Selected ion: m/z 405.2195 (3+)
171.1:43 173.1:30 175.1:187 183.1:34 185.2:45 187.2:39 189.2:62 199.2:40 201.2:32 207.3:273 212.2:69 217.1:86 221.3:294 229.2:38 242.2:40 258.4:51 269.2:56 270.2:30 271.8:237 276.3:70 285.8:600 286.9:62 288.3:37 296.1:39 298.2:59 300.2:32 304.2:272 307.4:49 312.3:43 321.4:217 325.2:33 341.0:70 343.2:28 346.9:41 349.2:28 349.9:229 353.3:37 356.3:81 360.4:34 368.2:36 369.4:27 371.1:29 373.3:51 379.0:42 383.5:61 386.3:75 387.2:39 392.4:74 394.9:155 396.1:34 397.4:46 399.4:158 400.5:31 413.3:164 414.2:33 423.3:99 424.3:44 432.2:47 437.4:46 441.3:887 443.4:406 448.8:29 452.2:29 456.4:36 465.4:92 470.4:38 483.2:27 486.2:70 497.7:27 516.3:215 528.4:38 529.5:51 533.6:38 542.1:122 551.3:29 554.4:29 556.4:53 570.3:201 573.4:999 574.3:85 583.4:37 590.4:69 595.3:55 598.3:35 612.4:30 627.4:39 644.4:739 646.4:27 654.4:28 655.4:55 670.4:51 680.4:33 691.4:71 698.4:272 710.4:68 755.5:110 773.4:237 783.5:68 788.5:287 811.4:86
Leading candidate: RFHEAGLVER, probability 99%
Mods: none
Monoisotopic mass: 1212.6364 Da
Explained intensity: 54%
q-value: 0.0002
Order not shown by the fragments: R1-H3, V8-E9
Assignments: 175.1: y1, 221.3: b3(2+), 285.8: b4(2+), 304.2: y2 or b2, 321.4: b5(2+), 349.9: b6(2+), 399.4: parent-H2O(3+), 413.3: a3, 423.3: b3-H2O, 441.3: b3, 516.3: y4, 570.3: b4, 573.4: y5, 574.3: y5 M+1, 644.4: y6, 698.4: b6, 773.4: y7, 811.4: b7

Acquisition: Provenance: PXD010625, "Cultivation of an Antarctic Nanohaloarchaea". Conditions of this sample: run type: fraction series; organism: Candidatus Nanohaloarchaeum antarcticus with Halorubrum lacusprofundi (enrichment co-culture); material: cells (whole cell protein extract); extract: SDS-PAGE gel slice, in-gel trypsin digest; fraction: gel slice 95-175 kDa. The digestion used trypsin. Mass spectrometer used: Orbitrap Fusion Lumos. Fragments were measured at unit resolution, so match them within 0.5 m/z.